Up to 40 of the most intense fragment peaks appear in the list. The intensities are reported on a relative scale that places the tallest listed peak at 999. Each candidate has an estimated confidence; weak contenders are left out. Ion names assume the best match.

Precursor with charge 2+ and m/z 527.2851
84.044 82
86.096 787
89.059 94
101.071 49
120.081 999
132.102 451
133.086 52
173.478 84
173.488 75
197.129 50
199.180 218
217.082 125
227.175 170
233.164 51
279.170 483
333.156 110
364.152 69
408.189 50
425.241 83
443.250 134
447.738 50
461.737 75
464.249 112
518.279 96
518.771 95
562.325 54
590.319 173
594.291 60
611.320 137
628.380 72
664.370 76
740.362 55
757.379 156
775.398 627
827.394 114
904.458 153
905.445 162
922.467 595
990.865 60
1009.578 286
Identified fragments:
* 120.081 = imm(F)
* 86.096 = imm(L/I)
* 775.398 = b7+
* 922.467 = b8+
* 279.170 = y2+
* 132.102 = y1+
* 199.180 = a2+
* 590.319 = b5+
* 227.175 = b2+
* 905.445 = b8-NH3+
* 904.458 = b8-H2O+
* 611.320 = y5+
* 443.250 = b4+
* 217.082 = internal SE
* 827.394 = y7+
* 464.249 = y4+
* 333.156 = internal FGQ
* 518.279 = precursor-H2O++
* 518.771 = precursor-NH3++
* 425.241 = b4-H2O+
* 84.044 = imm(E-H2O)
* 364.152 = internal SEF
* 594.291 = y5-NH3+
* 740.362 = y6+
* 562.325 = a5+
* 101.071 = imm(Q)
Best hit: LLSEFGQFL
Chance of being right: 99%
Could also be: nothing close
PTMs: none | Chemical formula: C51H76N10O14 | Theoretical neutral mass: 1052.5542 Da | Precursor mass error: +1.3 ppm | Intensity explained: 83% | Observed mass: 1052.556 Da | Order not fixed by the main ion series: G6-Q7

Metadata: The sample derives from Homo sapiens. Conditions of this sample: run type: fraction series; strain: SK-N-MC expressing HLA-A*02:01; material: cells; health: Ewing sarcoma; treatment: untreated; extract: HLA class I peptides (bb7.2 immunoprecipitation); fraction: 1. Protease digestion: not performed. Tandem mass spectra were obtained on Orbitrap Fusion.